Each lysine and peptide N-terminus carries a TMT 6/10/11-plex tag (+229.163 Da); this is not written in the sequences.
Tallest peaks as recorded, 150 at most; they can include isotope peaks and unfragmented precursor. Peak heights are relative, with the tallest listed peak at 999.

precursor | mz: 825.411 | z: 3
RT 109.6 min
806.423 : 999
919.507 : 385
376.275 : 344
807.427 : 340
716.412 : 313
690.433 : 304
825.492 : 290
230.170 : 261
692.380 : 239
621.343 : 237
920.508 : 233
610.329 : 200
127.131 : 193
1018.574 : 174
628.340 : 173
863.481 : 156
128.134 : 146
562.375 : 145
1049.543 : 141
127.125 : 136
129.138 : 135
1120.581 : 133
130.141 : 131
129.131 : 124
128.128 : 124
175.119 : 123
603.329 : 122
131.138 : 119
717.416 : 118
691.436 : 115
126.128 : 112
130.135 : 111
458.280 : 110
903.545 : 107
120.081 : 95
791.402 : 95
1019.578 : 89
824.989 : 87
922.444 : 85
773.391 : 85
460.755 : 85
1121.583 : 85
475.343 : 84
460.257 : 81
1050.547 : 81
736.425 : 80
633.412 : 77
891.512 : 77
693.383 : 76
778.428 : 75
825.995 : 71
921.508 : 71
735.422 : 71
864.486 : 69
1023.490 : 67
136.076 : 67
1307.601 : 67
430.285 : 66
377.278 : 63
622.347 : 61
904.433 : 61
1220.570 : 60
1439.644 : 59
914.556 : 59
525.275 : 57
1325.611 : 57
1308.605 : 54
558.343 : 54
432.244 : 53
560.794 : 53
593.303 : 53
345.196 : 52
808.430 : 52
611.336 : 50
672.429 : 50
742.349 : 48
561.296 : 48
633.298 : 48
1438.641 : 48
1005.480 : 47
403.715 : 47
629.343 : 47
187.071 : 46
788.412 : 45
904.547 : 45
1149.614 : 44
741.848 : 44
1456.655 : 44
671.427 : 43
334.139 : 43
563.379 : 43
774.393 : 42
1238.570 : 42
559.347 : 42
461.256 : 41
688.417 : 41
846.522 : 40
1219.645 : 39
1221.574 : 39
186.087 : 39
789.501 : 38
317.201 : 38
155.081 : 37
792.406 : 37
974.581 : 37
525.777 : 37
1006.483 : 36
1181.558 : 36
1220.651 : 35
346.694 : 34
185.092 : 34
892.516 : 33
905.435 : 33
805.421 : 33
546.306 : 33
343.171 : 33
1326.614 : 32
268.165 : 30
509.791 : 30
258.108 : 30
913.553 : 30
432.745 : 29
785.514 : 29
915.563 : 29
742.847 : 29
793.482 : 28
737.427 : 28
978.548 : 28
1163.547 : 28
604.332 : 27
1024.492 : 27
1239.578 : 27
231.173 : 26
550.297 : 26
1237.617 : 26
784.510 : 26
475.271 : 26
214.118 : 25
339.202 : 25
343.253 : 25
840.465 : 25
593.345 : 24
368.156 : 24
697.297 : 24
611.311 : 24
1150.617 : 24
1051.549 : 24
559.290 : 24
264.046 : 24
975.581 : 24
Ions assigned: b5 = 806.423, b6 = 919.507, b5 13C = 807.427, whole tag = 230.170, b4 = 692.380, b3 = 621.343, b6 13C = 920.508, y6-H2O = 610.329, reporter ion = 127.131, b7 = 1018.574, y6 = 628.340, reporter ion = 128.134, reporter ion = 127.125, reporter ion = 129.138, reporter ion = 130.141, reporter ion = 129.131, reporter ion = 128.128, y1 = 175.119, b3-H2O = 603.329, reporter ion = 131.138, reporter ion = 126.128, reporter ion = 130.135, b2 = 458.280, y7 = 791.402, b7 13C = 1019.578, y8 = 922.444, y7-H2O = 773.391, a6 = 891.512, b4 13C = 693.383, a5 = 778.428, b6 13C2 = 921.508, y9 = 1023.490, imm(Y) = 136.076, y13-H2O = 1307.601, a2 = 430.285, b3 13C = 622.347, y8-H2O = 904.433, y12-H2O = 1220.570, y14-H2O 13C = 1439.644, y13 = 1325.611, y13-H2O 13C = 1308.605, b1 = 345.196, b5 13C2 = 808.430, y6-H2O 13C = 611.336, y14-H2O = 1438.641, y9-H2O = 1005.480, y6 13C = 629.343, internal-AD = 187.071, b5-H2O = 788.412, b8 = 1149.614, y14 = 1456.655, y7-H2O 13C = 774.393, y12 = 1238.570, y12-H2O 13C = 1221.574, internal-AN = 186.087, a1 = 317.201, internal-PG = 155.081, y7 13C = 792.406, y9-H2O 13C = 1006.483, y11 = 1181.558, a6 13C = 892.516, y8-H2O 13C = 905.435, y3-H2O = 343.171, y13 13C = 1326.614, internal-PGI = 268.165, y11-H2O = 1163.547, b3-H2O 13C = 604.332, y9 13C = 1024.492, y12 13C = 1239.578, whole tag 13C = 231.173, p^2 = 1237.617, internal-PGIA = 339.202, a3 = 593.345, y6-NH3 = 611.311, b8 13C = 1150.617
Proposed peptide: DLYANIVMSGGTTMYPGIADR
ID confidence: 0.99
Formula: C105[13C]4H173N26[15N]O34S2; Calculated mass: 2473.2184 Da; Matched intensity: 60%; Cleavages seen: 15 of 20; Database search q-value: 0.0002; Neutral mass: 2473.211 Da

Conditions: Taxonomy: Drosophila melanogaster. Sample details: run type: fraction series; strain: w1118; material: thorax (skeletal muscle), male; mixed conditions: age 1 week and 8 weeks; fraction: 1. Proteolysis: trypsin. These are HCD spectra acquired on Orbitrap Fusion.